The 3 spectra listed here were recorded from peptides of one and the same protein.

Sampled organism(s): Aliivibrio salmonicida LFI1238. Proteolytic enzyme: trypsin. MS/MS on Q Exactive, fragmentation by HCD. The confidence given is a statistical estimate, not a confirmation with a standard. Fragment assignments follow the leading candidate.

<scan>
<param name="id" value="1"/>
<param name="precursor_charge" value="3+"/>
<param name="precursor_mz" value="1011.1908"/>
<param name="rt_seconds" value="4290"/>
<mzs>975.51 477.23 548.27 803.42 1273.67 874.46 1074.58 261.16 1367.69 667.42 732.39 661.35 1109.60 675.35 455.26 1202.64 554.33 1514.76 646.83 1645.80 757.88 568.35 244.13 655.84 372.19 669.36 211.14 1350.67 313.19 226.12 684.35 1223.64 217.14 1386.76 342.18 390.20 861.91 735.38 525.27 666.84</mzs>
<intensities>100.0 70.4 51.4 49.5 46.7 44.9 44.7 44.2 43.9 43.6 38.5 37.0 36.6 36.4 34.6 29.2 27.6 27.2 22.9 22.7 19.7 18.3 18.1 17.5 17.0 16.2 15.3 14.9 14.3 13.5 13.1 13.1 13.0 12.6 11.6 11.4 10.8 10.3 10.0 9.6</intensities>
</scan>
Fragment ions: 975.51 y10; 477.23 y4; 548.27 y5; 803.42 y8; 1273.67 y13; 874.46 y9; 1074.58 y11; 261.16 y2; 1367.69 b14; 667.42 b6; 732.39 y7; 661.35 y6; 1109.60 b11; 455.26 b4; 1202.64 y12; 554.33 internal-PPFLV; 1514.76 b15; 1645.80 b16; 568.35 b5; 244.13 y2-NH3; 372.19 y3-H2O; 669.36 internal-PPFLVD; 211.14 b2; 1350.67 b14-NH3; 313.19 internal-IAQ; 1223.64 b12; 1386.76 y14; 342.18 internal-PPF; 390.20 y3
Peptide call: LPPFLVDNGGVNSGFMIAQVTAAALASENK
Certainty: 95%
Competing matches: PLPFLVDNGGVNSGFMIAQVTAAALASENK (confidence 5%)
These differ by one swap of neighbours.

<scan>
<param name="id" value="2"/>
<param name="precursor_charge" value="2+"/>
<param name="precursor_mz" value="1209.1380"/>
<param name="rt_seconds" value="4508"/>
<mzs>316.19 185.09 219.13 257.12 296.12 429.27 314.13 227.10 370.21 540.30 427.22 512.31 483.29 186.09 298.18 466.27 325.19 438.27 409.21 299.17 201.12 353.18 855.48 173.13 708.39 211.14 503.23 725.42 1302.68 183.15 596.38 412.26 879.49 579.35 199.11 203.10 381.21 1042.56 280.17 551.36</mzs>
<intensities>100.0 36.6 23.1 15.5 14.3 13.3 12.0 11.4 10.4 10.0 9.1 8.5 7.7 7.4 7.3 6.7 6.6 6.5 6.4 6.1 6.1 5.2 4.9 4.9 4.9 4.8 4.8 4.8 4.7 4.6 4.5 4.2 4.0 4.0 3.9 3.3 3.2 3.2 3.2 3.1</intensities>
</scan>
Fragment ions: 316.19 y3; 185.09 internal-PS; 219.13 y2; 257.12 b3; 296.12 internal-PES-H2O; 429.27 y4; 314.13 internal-PES; 227.10 internal-PE; 370.21 b4; 540.30 internal-PESLL; 427.22 internal-PESL; 483.29 b5; 186.09 b2; 298.18 y3-H2O; 466.27 b5-NH3; 299.17 internal-NAL; 201.12 y2-H2O; 353.18 b4-NH3; 855.48 y8; 708.39 b7-NH3; 211.14 internal-LP; 503.23 internal-NQLM[Oxidation]; 725.42 b7; 1302.68 b12; 183.15 internal-LP-CO; 596.38 b6; 412.26 internal-NALL; 879.49 b9-H2O; 579.35 b6-NH3; 199.11 internal-PE-CO; 1042.56 b10-H2O
Peptide call: ANALLLEATYNQLM[Oxidation]PESLLPSI
Certainty: 98%
Competing matches: n/a

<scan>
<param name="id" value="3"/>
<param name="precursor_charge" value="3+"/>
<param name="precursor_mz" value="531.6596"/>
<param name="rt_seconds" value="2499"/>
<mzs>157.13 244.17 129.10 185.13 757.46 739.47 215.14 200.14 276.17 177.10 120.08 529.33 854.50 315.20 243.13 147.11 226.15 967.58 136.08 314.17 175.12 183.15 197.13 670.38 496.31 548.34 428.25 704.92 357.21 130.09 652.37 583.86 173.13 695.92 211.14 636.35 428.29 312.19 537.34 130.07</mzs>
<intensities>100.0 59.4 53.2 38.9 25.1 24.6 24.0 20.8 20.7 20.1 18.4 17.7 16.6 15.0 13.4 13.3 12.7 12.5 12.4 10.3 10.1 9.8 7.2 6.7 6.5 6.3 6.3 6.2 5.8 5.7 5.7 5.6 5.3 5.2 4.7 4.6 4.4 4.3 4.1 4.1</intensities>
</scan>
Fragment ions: 157.13 a2; 244.17 y2; 129.10 y1-H2O; 185.13 b2; 739.47 b7; 215.14 internal-IT; 200.14 internal-AK; 529.33 y5; 854.50 b8; 315.20 y3; 243.13 internal-LE; 147.11 y1; 226.15 y2-H2O; 967.58 y9; 314.17 b3; 183.15 internal-PI-CO; 197.13 internal-IT-H2O; 496.31 internal-PITLA; 548.34 y10 2+; 428.25 internal-AKLD; 704.92 y13 2+; 357.21 internal-KLD; 130.09 y1-NH3; 583.86 y11 2+; 695.92 y13-H2O 2+; 211.14 internal-PI; 428.29 y4; 312.19 internal-PIT
Peptide call: ALEIAKLDPITLAPK
Certainty: 99%
Competing matches: n/a

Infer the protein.
Histidine ammonia-lyase (hutH, B6ERX8).

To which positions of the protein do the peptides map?
ALEIAKLDPITLAPK (175-189), LPPFLVDNGGVNSGFMIAQVTAAALASENK (368-397), ANALLLEATYNQLMPESLLPSI (489-510).

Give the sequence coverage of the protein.
13% of the protein: 67 of 510 residues.